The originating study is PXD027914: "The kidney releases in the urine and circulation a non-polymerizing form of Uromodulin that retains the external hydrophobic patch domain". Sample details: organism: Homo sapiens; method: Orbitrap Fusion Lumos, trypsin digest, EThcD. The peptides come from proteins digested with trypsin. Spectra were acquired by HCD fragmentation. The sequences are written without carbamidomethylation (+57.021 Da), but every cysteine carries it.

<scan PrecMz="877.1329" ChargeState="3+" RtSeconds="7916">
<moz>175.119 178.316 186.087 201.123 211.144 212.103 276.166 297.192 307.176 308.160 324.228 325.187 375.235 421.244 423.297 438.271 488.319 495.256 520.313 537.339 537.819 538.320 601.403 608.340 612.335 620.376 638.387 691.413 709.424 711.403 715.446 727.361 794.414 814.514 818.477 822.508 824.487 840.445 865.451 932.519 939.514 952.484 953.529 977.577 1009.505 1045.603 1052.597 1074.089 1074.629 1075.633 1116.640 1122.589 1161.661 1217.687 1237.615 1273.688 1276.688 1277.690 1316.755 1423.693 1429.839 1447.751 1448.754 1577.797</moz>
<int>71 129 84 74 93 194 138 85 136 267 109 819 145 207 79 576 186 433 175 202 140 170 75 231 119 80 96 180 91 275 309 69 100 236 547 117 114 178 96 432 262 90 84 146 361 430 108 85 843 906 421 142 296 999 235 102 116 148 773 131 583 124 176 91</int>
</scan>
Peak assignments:
175.119: y1 +R
276.166: y2 +T
375.235: y3 +V
488.319: y4 +L
601.403: y5 +I
715.446: y6 +N
814.514: y7 +V
977.577: y8 +Y
1074.629: y9 +P
537.819: y9²⁺
1161.661: y10 +S
1276.688: y11 +D
1447.751: y13 +GN
727.361: b7
840.445: b8 +L
939.514: b9 +V
1052.597: b10 +I
308.160: b3-H2O
201.123: a2
612.335: internal PSKDAL
538.320: y9²⁺ M+1
1075.633: y9 M+1
1277.690: y11 M+1
1448.754: y13 M+1
Likeliest peptide: LDPSKDALVIEGNDSPYVNILVTR selected as M+1, probability 0.75; alternatively LDPSKDALVIEGN(deam)DSPYVNILVTR, probability 0.10